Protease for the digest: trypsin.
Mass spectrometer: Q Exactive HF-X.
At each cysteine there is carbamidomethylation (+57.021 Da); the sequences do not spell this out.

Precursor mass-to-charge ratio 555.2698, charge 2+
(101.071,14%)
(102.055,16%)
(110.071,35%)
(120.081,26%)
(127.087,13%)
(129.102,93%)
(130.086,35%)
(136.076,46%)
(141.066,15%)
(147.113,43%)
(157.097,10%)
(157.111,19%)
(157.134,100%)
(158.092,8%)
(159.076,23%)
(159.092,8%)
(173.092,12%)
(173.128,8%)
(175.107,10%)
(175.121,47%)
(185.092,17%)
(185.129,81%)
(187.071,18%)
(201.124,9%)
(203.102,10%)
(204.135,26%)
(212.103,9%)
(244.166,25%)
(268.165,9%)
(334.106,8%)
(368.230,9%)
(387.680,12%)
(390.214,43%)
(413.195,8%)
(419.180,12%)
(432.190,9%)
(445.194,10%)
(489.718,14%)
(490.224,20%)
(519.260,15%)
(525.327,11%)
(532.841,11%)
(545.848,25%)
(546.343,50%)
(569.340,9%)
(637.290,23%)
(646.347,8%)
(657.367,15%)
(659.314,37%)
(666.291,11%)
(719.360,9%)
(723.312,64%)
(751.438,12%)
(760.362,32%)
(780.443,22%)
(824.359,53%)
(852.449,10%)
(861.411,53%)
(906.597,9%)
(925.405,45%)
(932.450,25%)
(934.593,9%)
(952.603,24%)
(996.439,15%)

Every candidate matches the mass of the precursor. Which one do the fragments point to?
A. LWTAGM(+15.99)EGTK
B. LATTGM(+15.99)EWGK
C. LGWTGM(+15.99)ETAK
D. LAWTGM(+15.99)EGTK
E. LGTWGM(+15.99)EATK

B (LATTGM(+15.99)EWGK). Totals of matched b and y ions: 2 for A, 10 for B, 2 for C, 4 for D and 2 for E.

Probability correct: 99%
Fragment matches:
| m/z | ion |
|---|---|
| 102.055 | E immonium |
| 129.102 | y1-18 |
| 130.086 | y1-17 |
| 147.113 | y1 |
| 157.134 | a2 |
| 159.092 | W immonium |
| 185.129 | b2 |
| 204.135 | y2 |
| 268.165 | b3-18 |
| 334.106 | GM(+15.99)E internal |
| 390.214 | y3 |
| 489.718 | y9-18^2 |
| 519.260 | y4 |
| 659.314 | y6-64 |
| 666.291 | y5 |
| 723.312 | y6 |
| 760.362 | y7-64 |
| 824.359 | y7 |
| 861.411 | y8-64 |
| 925.405 | y8 |
| 932.450 | y9-64 |
| 996.439 | y9 |